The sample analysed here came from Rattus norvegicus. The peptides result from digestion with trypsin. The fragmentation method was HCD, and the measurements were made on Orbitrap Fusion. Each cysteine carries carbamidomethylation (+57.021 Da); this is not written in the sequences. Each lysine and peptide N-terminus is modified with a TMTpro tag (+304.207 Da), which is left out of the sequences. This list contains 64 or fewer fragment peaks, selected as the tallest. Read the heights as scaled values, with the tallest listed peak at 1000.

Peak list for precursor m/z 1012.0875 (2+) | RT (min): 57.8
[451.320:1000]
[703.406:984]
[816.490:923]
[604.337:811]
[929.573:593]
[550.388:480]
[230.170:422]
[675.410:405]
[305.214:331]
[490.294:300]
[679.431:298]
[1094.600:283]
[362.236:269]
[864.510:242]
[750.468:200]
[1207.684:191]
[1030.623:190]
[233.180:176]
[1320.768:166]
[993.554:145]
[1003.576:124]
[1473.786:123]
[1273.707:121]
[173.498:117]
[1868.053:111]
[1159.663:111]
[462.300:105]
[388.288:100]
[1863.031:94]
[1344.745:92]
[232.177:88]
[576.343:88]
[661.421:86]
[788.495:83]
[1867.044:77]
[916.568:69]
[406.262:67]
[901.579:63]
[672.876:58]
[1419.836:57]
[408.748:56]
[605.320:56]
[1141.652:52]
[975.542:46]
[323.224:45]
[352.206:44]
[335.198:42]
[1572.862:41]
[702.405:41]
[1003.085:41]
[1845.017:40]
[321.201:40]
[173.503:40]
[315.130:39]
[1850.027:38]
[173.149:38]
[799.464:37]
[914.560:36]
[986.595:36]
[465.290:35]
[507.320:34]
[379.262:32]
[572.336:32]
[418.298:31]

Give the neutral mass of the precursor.
M = (m/z − 1.00728) × 2 = 2022.160 Da.

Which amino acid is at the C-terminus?
K (lysine).

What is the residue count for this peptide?
Its length is 13 residues.

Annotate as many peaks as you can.
- tag ion, 305.214
- int. ENA, 315.130
- b1+, 362.236
- y1+, 451.320
- a2+, 462.300
- b2+, 490.294
- y2+, 550.388
- a3+, 576.343
- b3+, 604.337
- y3-H2O+, 661.421
- a4+, 675.410
- y3+, 679.431
- b4+, 703.406
- y4+, 750.468
- a5+, 788.495
- b5-NH3+, 799.464
- b5+, 816.490
- y5+, 864.510
- a6+, 901.579
- b6+, 929.573
- y6-H2O+, 975.542
- y6+, 993.554
- precursor-H2O++, 1003.085
- precursor-NH3++, 1003.576
- b7+, 1030.623
- y7+, 1094.600
- b8-H2O+, 1141.652
- b8+, 1159.663
- y8+, 1207.684
- b9+, 1273.707
- y9+, 1320.768
- b10+, 1344.745
- y10+, 1419.836
- b11+, 1473.786
- b12+, 1572.862

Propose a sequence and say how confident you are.
GQNVLLTENAEVK
Estimated probability: 0.99

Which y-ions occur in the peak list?
y1, y2, y3, y4, y5, y6, y7, y8, y9 and y10.